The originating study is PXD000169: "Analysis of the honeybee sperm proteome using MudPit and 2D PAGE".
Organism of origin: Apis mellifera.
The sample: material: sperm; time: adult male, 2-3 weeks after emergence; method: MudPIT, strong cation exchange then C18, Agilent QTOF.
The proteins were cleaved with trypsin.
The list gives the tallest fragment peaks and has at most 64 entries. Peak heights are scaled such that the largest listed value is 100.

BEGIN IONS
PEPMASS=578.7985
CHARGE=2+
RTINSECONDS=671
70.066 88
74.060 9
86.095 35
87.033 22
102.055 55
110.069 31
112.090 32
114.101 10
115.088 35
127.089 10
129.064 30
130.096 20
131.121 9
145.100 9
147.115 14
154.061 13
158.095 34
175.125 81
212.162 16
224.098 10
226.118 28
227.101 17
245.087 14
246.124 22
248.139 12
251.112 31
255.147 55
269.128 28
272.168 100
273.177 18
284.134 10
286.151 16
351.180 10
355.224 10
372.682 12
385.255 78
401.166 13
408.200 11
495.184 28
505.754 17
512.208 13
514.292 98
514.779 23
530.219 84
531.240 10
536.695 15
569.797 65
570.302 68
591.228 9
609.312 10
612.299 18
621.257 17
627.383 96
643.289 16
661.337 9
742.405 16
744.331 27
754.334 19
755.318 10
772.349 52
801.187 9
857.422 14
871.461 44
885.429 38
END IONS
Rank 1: EREDIELPR [almost certain, 99%]
PTMs: none; Calculated mass: 1155.5884 Da; Precursor error: -5.1 ppm; Explained intensity: 61%; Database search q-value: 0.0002; Protein match: MICOS complex subunit MIC13 (100578476, A0A7M7GET0); Location: 143-151; Organism: Apis mellifera; Observed mass: 1155.582 Da; Peptide ends: one end was not made by the enzyme; Order not shown by the fragments: E1-R2, P8-R9
Peak identities: 70.066 imm. P, 86.095 imm. L/I, 102.055 a1, 158.095 y1-NH3, 255.147 y2-NH3, 269.128 b2-NH3, 272.168 y2, 286.151 b2, 385.255 y3, 505.754 y8-NH3^2+, 512.208 b4-H2O, 514.292 y4, 530.219 b4, 569.797 precursor-H2O^2+, 570.302 precursor-NH3^2+, 627.383 y5, 643.289 b5, 742.405 y6, 754.334 b6-H2O, 755.318 b6-NH3, 772.349 b6, 857.422 a7, 871.461 y7, 885.429 b7